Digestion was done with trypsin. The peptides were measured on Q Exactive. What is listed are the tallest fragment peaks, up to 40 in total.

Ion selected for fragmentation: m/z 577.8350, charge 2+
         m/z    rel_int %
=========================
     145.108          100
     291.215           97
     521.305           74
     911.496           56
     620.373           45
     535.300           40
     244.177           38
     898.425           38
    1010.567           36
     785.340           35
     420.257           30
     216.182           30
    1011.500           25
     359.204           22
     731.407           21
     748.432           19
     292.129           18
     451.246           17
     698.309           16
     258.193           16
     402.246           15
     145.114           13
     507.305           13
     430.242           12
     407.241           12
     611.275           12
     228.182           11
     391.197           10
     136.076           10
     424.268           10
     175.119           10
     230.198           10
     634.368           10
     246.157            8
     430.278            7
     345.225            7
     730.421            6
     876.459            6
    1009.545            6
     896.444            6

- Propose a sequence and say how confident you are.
    (+144.10)-VYQVTEK(+144.10) (confidence 99%)

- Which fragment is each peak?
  [(136.076, "imm. Y"), (145.108, "intact tag"), (216.182, "a(1)+"), (244.177, "b(1)+"), (291.215, "y(1)+"), (292.129, "YQ internal"), (391.197, "YQV internal"), (402.246, "y(2)-H2O+"), (407.241, "b(2)+"), (420.257, "y(2)+"), (507.305, "a(3)+"), (521.305, "y(3)+"), (535.300, "b(3)+"), (620.373, "y(4)+"), (634.368, "b(4)+"), (730.421, "y(5)-H2O+"), (731.407, "y(5)-NH3+"), (748.432, "y(5)+"), (911.496, "y(6)+")]